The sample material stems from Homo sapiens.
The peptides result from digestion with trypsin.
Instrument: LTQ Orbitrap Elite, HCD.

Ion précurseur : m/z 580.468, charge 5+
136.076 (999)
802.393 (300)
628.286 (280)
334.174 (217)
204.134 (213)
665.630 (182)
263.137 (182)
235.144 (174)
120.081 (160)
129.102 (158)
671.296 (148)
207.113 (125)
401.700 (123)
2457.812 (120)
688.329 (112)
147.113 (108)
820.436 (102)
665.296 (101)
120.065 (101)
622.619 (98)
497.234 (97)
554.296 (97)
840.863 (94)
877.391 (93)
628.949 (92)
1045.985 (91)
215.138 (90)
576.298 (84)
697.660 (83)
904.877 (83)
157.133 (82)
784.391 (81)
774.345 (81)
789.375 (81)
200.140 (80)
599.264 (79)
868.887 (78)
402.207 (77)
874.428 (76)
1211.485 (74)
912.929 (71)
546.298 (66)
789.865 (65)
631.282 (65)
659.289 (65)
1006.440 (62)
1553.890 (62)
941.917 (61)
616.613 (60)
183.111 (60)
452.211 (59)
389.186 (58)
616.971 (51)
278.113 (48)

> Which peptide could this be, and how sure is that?
1) VYAYYNLEESC[+57.0215]TRFYHPEKEDGK: firm, 99%

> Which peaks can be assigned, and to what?
147.11: y1; 204.13: y2; 576.30: y5; 802.39: y7; 401.70: y7^2+; 877.39: y14^2+; 941.92: y15^2+; 628.29: y15^3+; 1006.44: y16^2+; 671.30: y16^3+; 263.14: b2; 334.17: b3; 497.23: b4; 774.35: b6; 129.10: y1-H2O; 784.39: y7-H2O; 868.89: y14-NH3^2+; 235.14: a2; 278.11: internal YN; 599.26: internal PEKED; 120.08: immonium F; 136.08: immonium Y